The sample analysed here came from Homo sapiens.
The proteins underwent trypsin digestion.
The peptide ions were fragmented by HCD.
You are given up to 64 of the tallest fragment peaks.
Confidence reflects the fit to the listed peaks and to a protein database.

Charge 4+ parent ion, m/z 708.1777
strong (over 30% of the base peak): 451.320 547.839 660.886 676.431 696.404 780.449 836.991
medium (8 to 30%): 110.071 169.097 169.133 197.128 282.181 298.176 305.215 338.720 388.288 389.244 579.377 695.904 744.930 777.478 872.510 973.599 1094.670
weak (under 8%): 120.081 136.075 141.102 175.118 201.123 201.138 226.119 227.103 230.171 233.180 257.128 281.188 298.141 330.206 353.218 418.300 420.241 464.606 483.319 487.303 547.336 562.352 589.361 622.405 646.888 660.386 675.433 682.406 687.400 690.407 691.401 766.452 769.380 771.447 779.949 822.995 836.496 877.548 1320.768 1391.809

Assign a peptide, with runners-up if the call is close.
{"(tmtpro)-DK(tmtpro)LEPEAPALALPVTPQK(tmtpro)": 0.99}

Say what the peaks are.
141.10 (int(AP-CO)); 169.10 (int(AP)); 169.13 (int(PV-CO)); 197.13 (int(PV)); 201.12 (int(VT)); 226.12 (int(PQ)); 227.10 (int(EP)); 282.18 (int(PAL)); 298.14 (int(PEA)); 298.18 (int(PVT)); 305.22 (tag ion); 330.21 (y3-NH3 2+); 338.72 (y3 2+); 353.22 (int(APAL)); 389.24 (y4 2+); 420.24 (b1); 451.32 (y1); 483.32 (b3 2+); 487.30 (y6 2+); 547.84 (b4 2+); 562.35 (y2-NH3); 579.38 (y2); 660.89 (b6 2+); 675.43 (int(K(tmtpro)LE)); 676.43 (y3); 687.40 (b7-H2O 2+); 696.40 (b7 2+); 744.93 (b8 2+); 771.45 (b9-H2O 2+); 777.48 (y4); 780.45 (b9 2+); 836.99 (b10 2+); 872.51 (b11 2+); 973.60 (y6); 1094.67 (b4); 1320.77 (b6); 1391.81 (b7)

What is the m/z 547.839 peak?
The peak at m/z 547.839 comes from b4 2+, that is, the first 4 residues (DKLE), charge 2+.

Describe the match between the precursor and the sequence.
Calculated m/z 708.1781 implies an error of -0.6 ppm.

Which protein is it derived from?
RNA polymerase II-associated protein 1 (RPAP1, Q9BWH6), residues 307 to 324.